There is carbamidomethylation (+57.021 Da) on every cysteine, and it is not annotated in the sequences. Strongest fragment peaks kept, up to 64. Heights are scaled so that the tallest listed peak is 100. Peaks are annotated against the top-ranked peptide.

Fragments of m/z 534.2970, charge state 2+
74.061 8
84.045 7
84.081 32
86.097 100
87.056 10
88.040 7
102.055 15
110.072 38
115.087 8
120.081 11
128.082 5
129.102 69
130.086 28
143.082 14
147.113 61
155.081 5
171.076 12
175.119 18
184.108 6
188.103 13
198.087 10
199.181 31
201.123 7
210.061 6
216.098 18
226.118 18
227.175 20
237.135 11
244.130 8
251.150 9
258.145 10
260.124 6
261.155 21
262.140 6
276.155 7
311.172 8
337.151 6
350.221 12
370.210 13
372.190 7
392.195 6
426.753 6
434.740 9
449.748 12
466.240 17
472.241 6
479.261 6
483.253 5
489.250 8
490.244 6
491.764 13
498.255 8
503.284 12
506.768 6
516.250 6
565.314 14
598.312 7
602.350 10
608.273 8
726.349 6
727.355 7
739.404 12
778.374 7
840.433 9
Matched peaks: 147.113 (y1+), 261.155 (y2+), 503.284 (y4+), 602.350 (y5+), 739.404 (y6+), 370.210 (y6++), 426.753 (y7++), 216.098 (b2+), 466.240 (b4+), 565.314 (b5+), 129.102 (y1-H2O+), 130.086 (y1-NH3+), 244.130 (y2-NH3+), 372.190 (y3-H2O+), 198.087 (b2-H2O+), 311.172 (b3-H2O+), 87.056 (a1+), 188.103 (a2+), 237.135 (internal HV), 251.150 (internal LH), 350.221 (internal LHV), 479.261 (internal HVIE), 74.061 (imm(T)), 84.045 (imm(E-H2O)), 84.081 (imm(K-NH3)), 86.097 (imm(L/I)), 102.055 (imm(E)), 110.072 (imm(H))
Proposed peptide: NTLHVIENK (secure)
Precursor mass error: +2.2 ppm
Share of listed intensity explained: 63%
Bond coverage: 6 of 8
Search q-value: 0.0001
Neutral mass: 1066.579 Da
Residues the ladder does not order: N1-T2, I6-E7

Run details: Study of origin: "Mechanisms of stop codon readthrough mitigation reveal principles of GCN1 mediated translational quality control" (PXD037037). The study covers Caenorhabditis elegans and Homo sapiens. Enzyme: trypsin. Fragmentation by HCD; spectra measured on Q Exactive HF.